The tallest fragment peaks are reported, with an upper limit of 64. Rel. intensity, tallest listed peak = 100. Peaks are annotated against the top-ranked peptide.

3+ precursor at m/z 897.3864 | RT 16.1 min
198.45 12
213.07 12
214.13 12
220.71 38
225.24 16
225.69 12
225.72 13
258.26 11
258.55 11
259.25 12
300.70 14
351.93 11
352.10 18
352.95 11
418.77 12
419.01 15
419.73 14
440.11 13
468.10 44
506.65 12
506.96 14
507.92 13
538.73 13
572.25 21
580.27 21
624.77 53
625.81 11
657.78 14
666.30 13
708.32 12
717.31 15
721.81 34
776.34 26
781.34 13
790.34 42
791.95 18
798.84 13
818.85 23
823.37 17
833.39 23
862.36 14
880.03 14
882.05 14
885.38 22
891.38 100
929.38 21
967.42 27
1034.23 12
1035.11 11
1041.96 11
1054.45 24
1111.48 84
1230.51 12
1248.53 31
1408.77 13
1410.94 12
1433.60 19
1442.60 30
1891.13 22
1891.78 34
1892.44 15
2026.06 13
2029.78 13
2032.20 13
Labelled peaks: 580.27 is y6, 823.37 is y8 +GW, 967.42 is y10 +GS, 1054.45 is y11 +S, 1111.48 is y12 +G, 1248.53 is y13 +H, 624.77 is y13++, 1433.60 is y15 +GQ, 717.31 is y15++, 798.84 is y16++ +Y, 929.38 is y19++ +SSS, 214.13 is b2 +GR, 657.78 is b14++, 1442.60 is b15 +Q, 721.81 is b15++, 790.34 is b16++ +H, 818.85 is b17++ +G, 862.36 is b18++ +S, 1230.51 is y13-H2O, 538.73 is b12-H2O++, 781.34 is b16-H2O++, 891.38 is precursor-H2O+++
Best match: GRHGSGSGHSSSYGQHGSGSGWSSSSGR
Estimated confidence: 0.90
Formula: C106H156N42O42
Monoisotopic mass: 2689.1362 Da
Cleavages seen: 11 of 27
Source protein: Hornerin (HRNR, Q86YZ3)
Organism: Homo sapiens
Order not shown by the fragments: G1-R2, H3-H9, G19-S20, G21-W22, S23-R28

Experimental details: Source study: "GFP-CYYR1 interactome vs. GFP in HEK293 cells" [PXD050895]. The sample comes from Homo sapiens. Sample conditions: strain: HEK293; material: cell lysate; extract: GFP-Trap affinity pull-down. The proteins were cleaved with trypsin. Tandem mass spectra were obtained on Q Exactive HF-X by means of HCD fragmentation.